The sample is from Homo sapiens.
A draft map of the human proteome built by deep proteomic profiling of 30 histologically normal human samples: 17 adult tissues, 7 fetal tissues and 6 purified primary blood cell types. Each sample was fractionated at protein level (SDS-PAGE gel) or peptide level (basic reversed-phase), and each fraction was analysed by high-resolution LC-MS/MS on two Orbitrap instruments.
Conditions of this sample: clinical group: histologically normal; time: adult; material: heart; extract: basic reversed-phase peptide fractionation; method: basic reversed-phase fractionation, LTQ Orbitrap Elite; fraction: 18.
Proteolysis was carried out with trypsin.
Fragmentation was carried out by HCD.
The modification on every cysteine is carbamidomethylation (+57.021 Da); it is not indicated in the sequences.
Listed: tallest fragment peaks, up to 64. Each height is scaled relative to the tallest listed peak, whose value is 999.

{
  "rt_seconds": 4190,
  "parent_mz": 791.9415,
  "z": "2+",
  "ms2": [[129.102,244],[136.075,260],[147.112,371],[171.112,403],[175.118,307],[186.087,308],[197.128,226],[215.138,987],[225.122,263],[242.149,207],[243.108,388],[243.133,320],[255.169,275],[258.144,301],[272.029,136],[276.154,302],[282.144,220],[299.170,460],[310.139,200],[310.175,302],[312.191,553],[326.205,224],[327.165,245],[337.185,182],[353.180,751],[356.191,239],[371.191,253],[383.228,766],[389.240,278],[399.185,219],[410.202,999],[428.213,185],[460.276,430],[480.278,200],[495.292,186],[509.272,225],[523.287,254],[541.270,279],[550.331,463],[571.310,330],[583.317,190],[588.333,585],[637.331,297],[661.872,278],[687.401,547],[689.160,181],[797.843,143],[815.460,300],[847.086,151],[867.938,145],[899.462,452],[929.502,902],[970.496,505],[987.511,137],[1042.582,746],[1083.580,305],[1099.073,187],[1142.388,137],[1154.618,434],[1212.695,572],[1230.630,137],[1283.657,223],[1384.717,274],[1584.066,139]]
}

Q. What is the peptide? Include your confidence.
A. ELQGLLNQVQALEK, probability 99%

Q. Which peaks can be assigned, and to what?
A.
129.102: y1-H2O
147.112: y1
171.112: int(GL)
186.087: int(QG)
215.138: a2
225.122: b2-H2O
242.149: int(LQ)
243.108: int(NQ)
243.133: b2
258.144: y2-H2O
276.154: y2
299.170: int(LQG)
353.180: b3-H2O
356.191: int(LNQ)
371.191: b3
389.240: y3
410.202: b4-H2O
428.213: b4
460.276: y4
523.287: b5-H2O
571.310: y5-NH3
588.333: y5
661.872: y12-H2O²⁺
687.401: y6
815.460: y7
929.502: y8
1042.582: y9
1212.695: y11

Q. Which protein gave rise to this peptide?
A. Xin actin-binding repeat-containing protein 1 (XIRP1, Q702N8), residues 1470 to 1483.

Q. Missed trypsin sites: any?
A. It has none.

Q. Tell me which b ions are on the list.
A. b2, b3 and b4.

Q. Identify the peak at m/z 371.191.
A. Identity of m/z 371.191: b3 - the first 3 residues (ELQ), charge 1+.